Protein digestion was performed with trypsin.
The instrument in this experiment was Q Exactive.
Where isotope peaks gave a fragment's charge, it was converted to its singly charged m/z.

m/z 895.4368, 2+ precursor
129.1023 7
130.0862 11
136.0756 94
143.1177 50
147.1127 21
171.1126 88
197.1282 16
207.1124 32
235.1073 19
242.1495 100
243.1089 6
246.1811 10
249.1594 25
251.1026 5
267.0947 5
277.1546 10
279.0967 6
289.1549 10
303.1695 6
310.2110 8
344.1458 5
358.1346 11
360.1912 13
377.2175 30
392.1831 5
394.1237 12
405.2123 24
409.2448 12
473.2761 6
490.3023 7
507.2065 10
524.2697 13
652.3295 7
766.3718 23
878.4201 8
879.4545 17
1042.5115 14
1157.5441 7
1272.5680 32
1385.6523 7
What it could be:
1) GLAYIDDYLNQDYVK [0.99]
Molecular formula: C82H120N18O27 | Theoretical neutral mass: 1788.8570 Da | Precursor mass error: +1.1 ppm | Cleavages seen: 13 of 14 | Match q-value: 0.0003 | Protein match: Carboxypeptidase (DASC09_019470, A0AAV5QJ30) | Position in protein: 396-410 | Measured neutral mass: 1788.859 Da | Order taken from the database: G1-L2
Annotated peaks:
y1-H2O	129.10
y1-NH3	130.09
immonium Y	136.08
a2	143.12
y1	147.11
b2	171.11
int(AY-CO)	207.11
int(AY)	235.11
b3	242.15
int(NQ)	243.11
y2	246.18
int(YI-CO)	249.16
int(DY-CO)	251.10
int(YI)	277.15
int(DY)	279.10
int(IDD)	344.15
int(NQD)	358.13
a4	377.22
int(YID)	392.18
int(DDY)	394.12
b4	405.21
y3	409.24
int(YIDD)	507.21
y4	524.27
y5	652.33
y6	766.37
y7	879.45
y8	1042.51
y9	1157.54
y10	1272.57
y11	1385.65